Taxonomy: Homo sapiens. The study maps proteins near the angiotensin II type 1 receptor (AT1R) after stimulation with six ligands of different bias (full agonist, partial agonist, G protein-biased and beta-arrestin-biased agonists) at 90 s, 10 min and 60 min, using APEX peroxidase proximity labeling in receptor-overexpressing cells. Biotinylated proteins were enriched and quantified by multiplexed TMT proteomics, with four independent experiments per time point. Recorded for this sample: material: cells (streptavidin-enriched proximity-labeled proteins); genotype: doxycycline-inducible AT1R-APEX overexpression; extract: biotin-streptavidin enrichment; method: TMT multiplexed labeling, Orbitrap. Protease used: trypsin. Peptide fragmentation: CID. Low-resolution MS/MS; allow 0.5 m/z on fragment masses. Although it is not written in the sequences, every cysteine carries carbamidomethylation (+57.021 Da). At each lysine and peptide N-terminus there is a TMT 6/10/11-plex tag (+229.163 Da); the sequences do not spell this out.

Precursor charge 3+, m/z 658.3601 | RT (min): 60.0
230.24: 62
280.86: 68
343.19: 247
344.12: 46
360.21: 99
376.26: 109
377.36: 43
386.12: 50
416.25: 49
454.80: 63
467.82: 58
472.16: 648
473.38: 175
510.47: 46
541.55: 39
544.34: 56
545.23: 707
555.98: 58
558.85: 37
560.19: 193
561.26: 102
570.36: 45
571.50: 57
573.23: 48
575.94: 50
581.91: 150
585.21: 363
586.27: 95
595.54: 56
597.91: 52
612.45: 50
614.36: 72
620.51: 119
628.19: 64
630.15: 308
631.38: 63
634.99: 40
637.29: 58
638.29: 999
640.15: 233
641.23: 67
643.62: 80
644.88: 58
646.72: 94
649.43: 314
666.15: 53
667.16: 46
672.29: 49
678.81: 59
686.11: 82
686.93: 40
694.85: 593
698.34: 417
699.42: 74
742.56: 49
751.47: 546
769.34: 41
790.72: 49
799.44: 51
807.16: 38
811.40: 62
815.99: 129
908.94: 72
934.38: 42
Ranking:
#1 GVSFDQANNLLIEPAR (near certain, 99%)
Precursor mass error: +0.2 ppm
Share of listed intensity explained: 45%
Bond coverage: 8 of 15
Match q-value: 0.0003
Neutral mass: 1972.058 Da
Matched peaks:
ion	m/z
y3 +PAR	343.19
y4 +E	472.16
y5 +I	585.21
y6 +L	698.34
y7 +L	811.40
y10(2+) +ANN	555.98
b2 +GV	386.12
b7	934.38
b9(2+) +NN	581.91
b10(2+) +L	638.29
b11(2+) +L	694.85
b13(2+) +IE	815.99
b11-H2O(2+)	686.11
y5+i	586.27
y6+i	699.42